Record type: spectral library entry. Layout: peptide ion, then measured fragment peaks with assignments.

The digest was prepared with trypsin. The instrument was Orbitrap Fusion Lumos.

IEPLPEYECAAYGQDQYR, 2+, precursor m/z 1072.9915
175.120 : 51 y1
183.149 : 285 int PL-CO
199.108 : 125 int EP-CO
211.144 : 140 int PL
215.140 : 105 a2
227.103 : 272 int EP
243.134 : 271 b2
338.177 : 44
340.186 : 150 b3
390.166 : 108 int PEY
442.759 : 43
466.242 : 151 y3
519.208 : 56 int PEYE
581.269 : 46 y4
622.223 : 62 int PEYEC
693.270 : 64
766.353 : 203 y6
846.850 : 107 y14++
906.689 : 62
929.414 : 205 y7
954.412 : 130
1000.447 : 217 y8
1174.496 : 331 y10
1180.439 : 54
1303.537 : 295 y11
1466.600 : 413 y12
1595.664 : 105
1692.694 : 999 y14
Chance of being right: 0.99